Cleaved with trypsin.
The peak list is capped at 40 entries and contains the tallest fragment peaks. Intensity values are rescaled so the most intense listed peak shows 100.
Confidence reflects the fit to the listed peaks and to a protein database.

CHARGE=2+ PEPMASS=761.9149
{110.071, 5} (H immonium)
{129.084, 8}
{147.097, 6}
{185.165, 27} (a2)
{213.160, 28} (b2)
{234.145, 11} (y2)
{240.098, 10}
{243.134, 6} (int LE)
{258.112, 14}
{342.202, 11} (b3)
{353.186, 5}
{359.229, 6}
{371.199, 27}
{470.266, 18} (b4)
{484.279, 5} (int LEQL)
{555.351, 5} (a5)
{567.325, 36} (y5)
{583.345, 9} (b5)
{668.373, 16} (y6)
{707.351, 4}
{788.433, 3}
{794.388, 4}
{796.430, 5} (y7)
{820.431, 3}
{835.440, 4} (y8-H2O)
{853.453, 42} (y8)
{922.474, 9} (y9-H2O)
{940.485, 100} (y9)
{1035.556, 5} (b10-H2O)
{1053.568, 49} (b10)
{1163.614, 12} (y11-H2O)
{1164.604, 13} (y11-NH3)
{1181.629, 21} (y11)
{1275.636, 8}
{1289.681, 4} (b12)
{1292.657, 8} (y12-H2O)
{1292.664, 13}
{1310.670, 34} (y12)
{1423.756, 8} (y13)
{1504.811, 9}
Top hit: VLEQLSGQTPVHSK
Probability correct: 0.99
Runners-up: -
Modifications: none
Formula: C66H111N19O22
Theoretical neutral mass: 1521.8151 Da
Precursor error: +0.1 ppm
Intensity explained: 80%
Cleavages seen: 11 of 13
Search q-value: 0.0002
Stretches of unproven order: V11-H12, S13-K14